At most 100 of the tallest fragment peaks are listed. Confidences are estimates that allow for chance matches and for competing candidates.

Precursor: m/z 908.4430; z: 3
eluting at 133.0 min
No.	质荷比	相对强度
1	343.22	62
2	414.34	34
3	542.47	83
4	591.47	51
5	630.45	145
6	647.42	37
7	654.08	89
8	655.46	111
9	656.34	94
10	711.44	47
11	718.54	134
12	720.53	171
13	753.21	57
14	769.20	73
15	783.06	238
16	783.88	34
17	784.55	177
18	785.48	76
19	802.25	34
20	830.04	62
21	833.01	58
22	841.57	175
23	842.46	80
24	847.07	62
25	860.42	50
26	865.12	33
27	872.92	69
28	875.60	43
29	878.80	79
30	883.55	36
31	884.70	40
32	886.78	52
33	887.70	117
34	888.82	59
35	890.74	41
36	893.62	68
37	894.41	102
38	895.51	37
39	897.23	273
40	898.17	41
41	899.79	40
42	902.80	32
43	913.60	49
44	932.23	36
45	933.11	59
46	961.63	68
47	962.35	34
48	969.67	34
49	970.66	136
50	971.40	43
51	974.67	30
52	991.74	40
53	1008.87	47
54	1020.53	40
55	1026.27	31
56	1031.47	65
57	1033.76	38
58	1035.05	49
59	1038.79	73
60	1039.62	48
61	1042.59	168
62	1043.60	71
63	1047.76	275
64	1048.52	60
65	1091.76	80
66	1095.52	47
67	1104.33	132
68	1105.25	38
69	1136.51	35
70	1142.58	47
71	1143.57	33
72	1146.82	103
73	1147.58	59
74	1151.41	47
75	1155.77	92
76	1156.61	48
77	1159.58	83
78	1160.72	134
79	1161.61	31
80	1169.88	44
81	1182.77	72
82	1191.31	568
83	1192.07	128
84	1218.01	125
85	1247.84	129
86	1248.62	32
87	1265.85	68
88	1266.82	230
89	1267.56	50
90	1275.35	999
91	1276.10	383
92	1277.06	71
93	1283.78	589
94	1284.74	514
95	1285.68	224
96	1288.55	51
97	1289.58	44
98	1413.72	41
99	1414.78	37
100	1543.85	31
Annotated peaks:
| m/z | ion |
|---|---|
| 630.45 | y5 |
| 860.42 | y7 |
| 1031.47 | y9 |
| 1159.58 | y10 |
| 720.53 | y12^2 |
| 841.57 | y14^2 |
| 970.66 | y16^2 |
| 1035.05 | y17^2 |
| 1191.31 | y20^2 |
| 343.22 | b1 |
| 414.34 | b2 |
| 542.47 | b3 |
| 655.46 | b4 |
| 784.55 | b5 |
| 913.60 | b6 |
| 1042.59 | b7 |
| 1413.72 | b10 |
| 783.06 | b11^2 |
| 847.07 | b12^2 |
| 875.60 | b13^2 |
| 1047.76 | b16^2 |
| 1104.33 | b17^2 |
| 1160.72 | b18^2 |
| 1218.01 | b19^2 |
| 1275.35 | b20^2 |
| 1155.77 | b8 or y19^2 |
| 785.48 | b5 iso1 |
| 1043.60 | b7 iso1 |
| 1414.78 | b10 iso1 |
Candidate sequences:
#1 [TMT6plex]-IAQLEEELEEEQGNTELINDR, carrying a sodium ion in place of a proton (+21.982 Da) at an undetermined site (prob. 90%)
Taxon: Homo sapiens; Measured neutral mass: 2722.307 Da

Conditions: Organism(s): Homo sapiens. The enzyme used for digestion was trypsin. Note that the data were acquired on Orbitrap Fusion Lumos with CID fragmentation. Fragment m/z values are accurate only to about 0.5.